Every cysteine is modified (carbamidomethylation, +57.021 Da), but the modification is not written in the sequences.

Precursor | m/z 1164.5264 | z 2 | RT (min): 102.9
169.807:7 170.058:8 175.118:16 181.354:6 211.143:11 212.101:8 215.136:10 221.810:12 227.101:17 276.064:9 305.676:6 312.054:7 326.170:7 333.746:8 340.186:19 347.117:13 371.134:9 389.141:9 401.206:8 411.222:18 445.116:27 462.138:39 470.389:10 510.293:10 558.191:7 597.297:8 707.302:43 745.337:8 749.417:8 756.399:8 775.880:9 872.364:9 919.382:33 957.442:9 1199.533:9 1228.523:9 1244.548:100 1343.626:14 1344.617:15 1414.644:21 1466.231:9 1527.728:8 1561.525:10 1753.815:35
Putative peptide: WCDLPELAVPVEPDWWCR [0.99]
Mods: only the fixed ones
Chemical formula: C107H150N26O29S2
Calculated mass: 2327.0503 Da
Error: -5.2 ppm
Backbone bonds with an ion: 10 of 17
Organism: Nitrospira moscoviensis
Residues whose order the peaks leave open: W1-C2, P5-E6, P10-E12, P13-D14, W15-C17
What each peak is: y1 (175.118), y4 (707.302), y6 (919.382), y9 (1244.548), y10 (1343.626), y11 (1414.644), y12 (1527.728), y14 (1753.815), b2 (347.117), b3 (462.138), internal LP (211.143), internal PE (227.101), internal CD (276.064), internal DLP (326.170), internal LPE (340.186), internal PELA (411.222)

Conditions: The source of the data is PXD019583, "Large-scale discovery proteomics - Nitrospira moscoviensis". The sample comes from Nitrospira moscoviensis. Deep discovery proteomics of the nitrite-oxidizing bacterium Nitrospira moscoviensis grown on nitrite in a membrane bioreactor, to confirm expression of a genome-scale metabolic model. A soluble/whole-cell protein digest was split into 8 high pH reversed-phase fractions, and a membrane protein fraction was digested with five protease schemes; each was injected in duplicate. Recorded for this sample: run type: fraction series; strain: M-1; genome: NZ_CP011801.1; material: cells; medium: NOB mineral salts medium with nitrite; setting: membrane bioreactor, steady state; extract: soluble protein fraction, high pH reversed-phase fractionated; fraction: high pH fraction 6. The digesting enzyme was trypsin. Instrument of acquisition: Q Exactive.